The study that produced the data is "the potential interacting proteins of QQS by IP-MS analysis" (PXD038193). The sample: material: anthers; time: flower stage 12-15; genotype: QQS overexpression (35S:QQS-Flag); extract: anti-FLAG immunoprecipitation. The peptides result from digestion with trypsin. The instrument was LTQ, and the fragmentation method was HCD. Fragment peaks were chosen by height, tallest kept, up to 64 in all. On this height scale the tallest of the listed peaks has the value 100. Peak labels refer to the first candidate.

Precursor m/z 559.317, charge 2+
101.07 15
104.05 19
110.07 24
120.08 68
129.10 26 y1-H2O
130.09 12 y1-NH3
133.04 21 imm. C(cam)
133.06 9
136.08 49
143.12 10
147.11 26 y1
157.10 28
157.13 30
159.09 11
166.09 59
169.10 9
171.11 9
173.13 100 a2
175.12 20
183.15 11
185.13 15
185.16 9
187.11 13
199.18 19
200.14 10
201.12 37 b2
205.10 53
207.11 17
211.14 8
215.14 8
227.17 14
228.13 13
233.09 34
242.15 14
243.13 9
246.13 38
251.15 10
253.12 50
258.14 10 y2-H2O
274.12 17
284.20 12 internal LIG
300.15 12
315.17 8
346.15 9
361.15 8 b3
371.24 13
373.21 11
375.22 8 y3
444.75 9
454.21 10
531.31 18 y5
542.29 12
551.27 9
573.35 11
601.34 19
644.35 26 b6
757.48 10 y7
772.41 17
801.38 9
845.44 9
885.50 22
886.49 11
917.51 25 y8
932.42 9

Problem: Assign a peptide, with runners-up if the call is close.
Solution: TVC(cam)LIGVVEK (very high)

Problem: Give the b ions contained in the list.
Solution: b2, b3 and b6.

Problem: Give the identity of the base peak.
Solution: The peak at m/z 173.13 is assigned to a2, which represents the first 2 residues (TV), charge 1+, minus CO.

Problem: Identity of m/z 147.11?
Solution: The ion observed at m/z 147.11 is y1. It represents the last residue (K), charge 1+.